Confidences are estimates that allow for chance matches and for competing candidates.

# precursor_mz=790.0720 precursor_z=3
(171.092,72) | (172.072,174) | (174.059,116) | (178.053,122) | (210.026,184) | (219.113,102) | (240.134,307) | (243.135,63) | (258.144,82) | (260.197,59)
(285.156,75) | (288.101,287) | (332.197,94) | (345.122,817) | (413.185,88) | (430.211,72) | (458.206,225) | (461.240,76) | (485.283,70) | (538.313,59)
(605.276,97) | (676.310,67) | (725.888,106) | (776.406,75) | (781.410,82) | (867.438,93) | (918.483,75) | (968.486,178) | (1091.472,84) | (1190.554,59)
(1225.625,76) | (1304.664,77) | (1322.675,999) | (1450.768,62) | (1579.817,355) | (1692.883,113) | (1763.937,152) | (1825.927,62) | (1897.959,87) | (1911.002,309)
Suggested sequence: (ac)-MNGIFAIEKPSGITSNQFMLK (near certain)
Mods: acetylation on the N-terminus
Formula: C106H170N26O31S2
Calculated mass: 2367.1967 Da
Bonds covered: 13 of 20
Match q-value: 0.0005
Source protein: tRNA pseudouridine synthase 4 (PUS4, P48567)
Protein positions: 1-21
Taxon: Saccharomyces cerevisiae
Observed mass: 2367.194 Da
Order not fixed by the main ion series: S11-I13, S15-M19, L20-K21
Ion assignments: {"172.072": "int. NG", "174.059": "b1+", "219.113": "int. FA", "240.134": "int. EK-H2O", "243.135": "int. IE", "258.144": "int. EK", "260.197": "y2+", "285.156": "int. NGI", "288.101": "b2+", "332.197": "int. IFA", "345.122": "b3+", "430.211": "a4+", "458.206": "b4+", "461.240": "int. FAIE", "605.276": "b5+", "676.310": "b6+", "725.888": "y13++", "781.410": "y14-H2O++", "867.438": "y7+", "968.486": "y8+", "1225.625": "y11+", "1304.664": "y12-H2O+", "1322.675": "y12+", "1450.768": "y13+", "1579.817": "y14+", "1692.883": "y15+", "1763.937": "y16+", "1911.002": "y17+"}

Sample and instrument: The study's record names Chlamydomonas reinhardtii and Saccharomyces cerevisiae. The sample was digested using trypsin. Data were collected on Q Exactive HF. Fragment peaks have been charge-reduced to 1+ wherever their charge could be determined.